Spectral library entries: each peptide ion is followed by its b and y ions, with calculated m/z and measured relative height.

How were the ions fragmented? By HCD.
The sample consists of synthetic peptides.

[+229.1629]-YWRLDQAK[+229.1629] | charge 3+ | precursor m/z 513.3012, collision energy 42
224.160	2	y2^2+
345.703	1	y4^2+
368.211	29	b3^2+
376.276	65	y1
393.234	46	b1
424.753	3	b4^2+
447.313	48	y2
480.295	3	y6^2+
482.266	100	b5^2+
546.295	8	b6^2+
573.335	10	y7^2+
575.371	50	y3
579.313	27	b2
581.814	3	b7^2+
690.398	47	y4
735.414	3	b3
803.482	13	y5
848.498	1	b4
963.525	7	b5
1091.583	1	b6

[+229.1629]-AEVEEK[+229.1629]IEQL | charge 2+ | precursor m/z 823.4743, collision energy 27
260.160	3	y2
301.207	17	b1
389.203	2	y3
430.250	23	b2
529.318	13	b3
572.834	22	b6^2+
629.376	42	b7^2+
658.361	12	b4
693.898	100	b8^2+
757.927	100	b9^2+
787.404	13	b5
859.545	12	y5
988.588	10	y6
1117.630	9	y7
1216.699	10	y8
1345.741	7	y9
1386.788	2	b8

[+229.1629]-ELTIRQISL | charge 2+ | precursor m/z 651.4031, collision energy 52
132.102	10	y1
219.134	11	y2
332.218	3	y3
359.213	82	b1
421.768	7	b5^2+
472.297	69	b2
573.345	100	b3
616.378	6	y5
686.429	17	b4
830.509	5	y7
842.530	5	b5
943.594	3	y8

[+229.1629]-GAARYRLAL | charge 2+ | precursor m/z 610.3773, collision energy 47
132.102	25	y1
203.139	32	y2
287.192	53	b1
293.187	32	b4^2+
358.229	75	b2
429.266	66	b3
431.767	100	y7^2+
452.769	41	b6^2+
467.285	5	y8^2+
472.324	22	y4
509.311	17	b7^2+
544.830	14	b8^2+
585.367	10	b4
635.388	25	y5
748.430	41	b5
862.526	14	y7
904.531	5	b6
1017.616	7	b7

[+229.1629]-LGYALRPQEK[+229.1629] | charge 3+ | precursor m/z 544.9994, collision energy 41
253.163	9	y2^2+
317.192	1	y3^2+
343.254	18	b1
365.718	16	y4^2+
376.276	35	y1
400.276	21	b2
443.769	2	y5^2+
452.284	14	b6^2+
500.311	4	y6^2+
500.811	2	b7^2+
505.318	33	y2
535.830	5	y7^2+
563.339	52	b3
564.840	2	b8^2+
617.361	7	y8^2+
629.361	5	b9^2+
633.377	22	y3
634.376	74	b4
645.872	29	y9^2+
730.430	100	y4
747.460	21	b5
886.531	19	y5
903.561	2	b6
1070.652	2	y7
1233.715	1	y8
1290.737	3	y9

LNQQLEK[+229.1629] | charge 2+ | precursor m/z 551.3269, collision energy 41
228.134	25	b2
356.193	13	b3
376.276	89	y1
484.251	3	b4
505.318	100	y2
618.402	83	y3
746.461	23	y4
874.520	4	y5

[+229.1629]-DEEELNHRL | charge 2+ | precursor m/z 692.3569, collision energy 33
288.203	12	y2
345.197	56	b1
425.262	22	y3
474.240	27	b2
539.305	14	y4
548.759	13	b7^2+
603.282	29	b3
626.810	100	b8^2+
652.389	43	y5
732.325	55	b4
781.432	22	y6
845.409	21	b5
910.474	25	y7
959.452	47	b6
1039.517	33	y8
1096.511	12	b7

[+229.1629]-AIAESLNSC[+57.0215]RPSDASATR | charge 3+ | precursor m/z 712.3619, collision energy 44
175.119	97	y1
276.167	8	y2
301.207	71	b1
347.204	8	y3
414.291	48	b2
434.236	7	y4
480.746	2	y9^2+
485.328	43	b3
505.273	100	y5
614.371	61	b4
620.300	10	y6
666.351	6	b10^2+
701.403	54	b5
707.332	14	y7
761.357	7	y14^2+
804.385	64	y8
814.487	12	b6
815.906	22	b13^2+
861.397	5	y16^2+
894.941	2	b15^2+
928.530	9	b7
980.983	2	b17^2+
1175.593	3	b9

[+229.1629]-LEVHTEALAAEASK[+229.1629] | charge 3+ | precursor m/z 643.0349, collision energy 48
343.254	17	b1
354.716	39	b4^2+
376.276	31	y1
405.240	24	b5^2+
463.308	18	y2
469.761	20	b6^2+
472.297	100	b2
505.279	11	b7^2+
534.345	19	y3
571.365	91	b3
663.387	6	y4
708.424	9	b4
734.425	6	y5
805.462	4	y6

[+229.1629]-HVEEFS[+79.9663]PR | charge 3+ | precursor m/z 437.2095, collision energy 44
175.119	77	y1
184.118	11	b1^2+
233.652	3	b2^2+
272.172	45	y2
298.174	3	b3^2+
367.229	100	b1
466.298	15	b2
595.340	7	b3
724.383	3	b4

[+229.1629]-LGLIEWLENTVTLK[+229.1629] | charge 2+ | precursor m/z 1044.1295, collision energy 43
343.254	45	b1
376.276	72	y1
400.276	100	b2
489.360	24	y2
513.360	99	b3
590.407	27	y3
626.444	40	b4
689.476	6	y4
755.486	65	b5
790.524	5	y5
904.567	3	y6
941.566	17	b6
1033.609	2	y7
1054.650	7	b7
1146.693	2	y8
1183.692	4	b8
1297.735	2	b9

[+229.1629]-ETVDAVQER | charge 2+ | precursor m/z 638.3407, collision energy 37
175.119	53	y1
304.162	7	y2
359.213	28	b1
460.260	18	b2
531.289	3	y4
559.329	13	b3
602.326	99	y5
674.356	100	b4
717.353	12	y6
745.393	70	b5
844.461	33	b6
917.469	23	y8
972.520	11	b7
1101.562	11	b8

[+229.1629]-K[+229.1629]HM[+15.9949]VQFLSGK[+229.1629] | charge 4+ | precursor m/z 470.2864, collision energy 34
260.668	3	y3^2+
291.179	13	b3^3+
324.202	10	b4^3+
362.747	17	b2^2+
366.888	43	b5^3+
376.276	16	y1
415.911	4	b6^3+
433.297	38	y2
436.265	19	b3^2+
454.774	2	y6^2+
485.799	40	b4^2+
520.329	100	y3
549.828	69	b5^2+
623.363	33	b6^2+
633.413	12	y4
679.905	3	b7^2+
780.482	4	y5